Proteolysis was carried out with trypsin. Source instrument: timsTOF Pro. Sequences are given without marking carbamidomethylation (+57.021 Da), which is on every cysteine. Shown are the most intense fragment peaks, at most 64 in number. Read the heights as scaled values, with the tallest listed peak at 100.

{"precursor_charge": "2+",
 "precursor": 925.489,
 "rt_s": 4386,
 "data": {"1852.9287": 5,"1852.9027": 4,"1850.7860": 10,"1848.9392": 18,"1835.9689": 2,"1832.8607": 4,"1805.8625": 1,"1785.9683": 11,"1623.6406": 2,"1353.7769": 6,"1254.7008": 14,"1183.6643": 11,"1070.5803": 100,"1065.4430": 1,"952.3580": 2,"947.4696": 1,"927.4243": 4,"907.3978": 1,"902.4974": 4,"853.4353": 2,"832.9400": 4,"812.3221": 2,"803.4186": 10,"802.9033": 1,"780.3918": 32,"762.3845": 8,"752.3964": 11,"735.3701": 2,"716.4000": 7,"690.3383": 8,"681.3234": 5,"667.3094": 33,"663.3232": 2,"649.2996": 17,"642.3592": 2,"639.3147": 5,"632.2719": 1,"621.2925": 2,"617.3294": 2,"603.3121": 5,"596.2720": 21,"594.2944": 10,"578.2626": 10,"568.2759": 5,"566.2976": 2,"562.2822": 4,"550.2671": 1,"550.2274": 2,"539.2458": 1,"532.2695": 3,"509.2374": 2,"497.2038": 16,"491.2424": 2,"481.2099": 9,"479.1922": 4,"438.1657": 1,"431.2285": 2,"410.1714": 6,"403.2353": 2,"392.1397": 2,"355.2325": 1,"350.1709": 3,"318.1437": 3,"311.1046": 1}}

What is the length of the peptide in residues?
Its length is 18 residues.

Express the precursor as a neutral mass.
By the relation M = (m/z − 1.00728) × 2, M is 1848.963 Da.

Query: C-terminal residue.
Residue: lysine (K).

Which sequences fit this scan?
- SVYM[+15.9949]VAIPAVIQAGSEAK [0.99]

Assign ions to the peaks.
  311.10 int YM[+15.9949]
  350.17 b3
  410.17 int VYM[+15.9949]
  431.23 int M[+15.9949]VAI
  479.19 b4-H2O
  481.21 int YM[+15.9949]VA
  491.24 y5
  497.20 b4
  509.24 int VYM[+15.9949]V
  562.28 y6
  568.28 a5
  578.26 b5-H2O
  596.27 b5
  603.31 b6-CH4SO
  639.31 a6
  649.30 b6-H2O
  667.31 b6
  690.34 y7
  716.40 b7-CH4SO
  752.40 a7
  762.38 b7-H2O
  780.39 b7
  803.42 y8
  902.50 y9
  1070.58 y11
  1183.66 y12
  1254.70 y13
  1353.78 y14

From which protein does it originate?
Alpha-2-macroglobulin-like (A0A8C7TLC0, Oncorhynchus mykiss), residues 29 to 46.

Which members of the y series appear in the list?
y5, y6, y7, y8, y9, y11, y12, y13 and y14.

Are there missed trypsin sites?
It has none.

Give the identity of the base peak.
The annotation at m/z 1070.5803 is y11, which stands for the last 11 residues (PAVIQAGSEAK), charge 1+.